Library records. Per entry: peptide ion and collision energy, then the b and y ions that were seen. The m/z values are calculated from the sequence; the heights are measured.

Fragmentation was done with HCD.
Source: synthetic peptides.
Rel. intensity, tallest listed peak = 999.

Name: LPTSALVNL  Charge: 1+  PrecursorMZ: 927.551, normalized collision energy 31
211.144 70 b2
246.145 90 y2
399.224 120 b4
470.261 999 b5
583.345 529 b6
682.413 340 b7
796.456 120 b8
814.467 90 y8

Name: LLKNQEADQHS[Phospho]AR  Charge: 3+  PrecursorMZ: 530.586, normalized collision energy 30
175.119 180 y1
227.175 350 b2
246.156 360 y2
275.610 110 y4^2+
339.640 90 y5^2+
397.153 110 y6^2+
413.154 230 y3
432.672 140 y7^2+
497.193 120 y8^2+
550.213 150 y4
618.244 809 y10^2+
682.291 999 y11^2+
726.414 140 b6
738.833 310 y12^2+
793.299 140 y6
864.336 140 y7
912.479 250 b8

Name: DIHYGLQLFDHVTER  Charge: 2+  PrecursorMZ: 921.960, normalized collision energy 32
175.119 250 y1
304.162 38 y2
366.177 999 b3
405.209 154 y3
504.278 58 y4
529.241 154 b4
586.262 211 b5
641.337 557 y5
699.346 96 b6
739.375 154 y12^2+
756.363 58 y6
807.905 596 y13^2+
827.405 154 b7
903.432 307 y7
1016.516 327 y8
1144.575 250 y9
1202.584 58 b10
1257.659 58 y10
1314.680 634 y11
1477.743 327 y12

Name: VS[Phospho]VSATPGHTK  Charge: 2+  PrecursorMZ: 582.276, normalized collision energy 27
147.113 60 y1
248.160 90 y2
267.074 110 b2
356.193 30 y7^2+
385.219 40 y3
399.709 110 y8^2+
442.241 30 y4
449.243 60 y9^2+
532.742 50 y10^2+
539.294 979 y5
640.341 400 y6
711.378 290 y7
798.410 999 y8
897.479 170 y9